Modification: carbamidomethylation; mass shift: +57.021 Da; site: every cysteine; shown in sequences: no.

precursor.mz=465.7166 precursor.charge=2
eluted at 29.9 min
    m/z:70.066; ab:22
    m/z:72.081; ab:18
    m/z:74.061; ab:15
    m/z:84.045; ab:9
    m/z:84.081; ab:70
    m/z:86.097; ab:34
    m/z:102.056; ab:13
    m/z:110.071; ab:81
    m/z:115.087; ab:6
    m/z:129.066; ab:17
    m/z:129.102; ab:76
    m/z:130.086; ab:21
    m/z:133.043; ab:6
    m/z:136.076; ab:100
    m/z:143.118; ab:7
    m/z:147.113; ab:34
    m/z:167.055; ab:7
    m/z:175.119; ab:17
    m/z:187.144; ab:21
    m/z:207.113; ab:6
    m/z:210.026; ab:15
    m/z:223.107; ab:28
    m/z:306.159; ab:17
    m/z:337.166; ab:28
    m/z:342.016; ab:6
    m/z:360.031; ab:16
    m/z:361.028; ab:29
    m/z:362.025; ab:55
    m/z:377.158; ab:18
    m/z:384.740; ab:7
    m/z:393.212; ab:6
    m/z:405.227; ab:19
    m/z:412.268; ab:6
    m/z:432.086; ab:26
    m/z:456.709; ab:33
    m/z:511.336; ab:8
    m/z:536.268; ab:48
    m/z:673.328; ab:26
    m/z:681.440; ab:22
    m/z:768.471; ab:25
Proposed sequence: EQHMVMR, 99%
Mass error: -2.7 ppm; Share of listed intensity explained: 32%; Backbone bonds with an ion: 5 of 6; Precursor neutral mass: 929.419 Da; Order taken from the database: E1-Q2
Fragment assignments: y1 at 175.119, y2 at 306.159, y3 at 405.227, y4 at 536.268, y5 at 673.328, y5++ at 337.166, b3-H2O at 377.158, a1 at 102.056, parent-H2O++ at 456.709, imm. V at 72.081, imm. E-H2O at 84.045, imm. H at 110.071
Probably co-isolated: YSGIVHKK/2 at m/z 466.27, with y1 at 147.113, y3 at 412.268, y4 at 511.336, y6 at 681.440, y7 at 768.471

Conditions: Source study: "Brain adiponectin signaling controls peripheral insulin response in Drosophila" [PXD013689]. Sample: Drosophila melanogaster. Sample conditions: material: whole larvae lysate; extract: anti-Myc immunoprecipitation. The protein sample was treated with trypsin for digestion. The spectra were recorded on Q Exactive.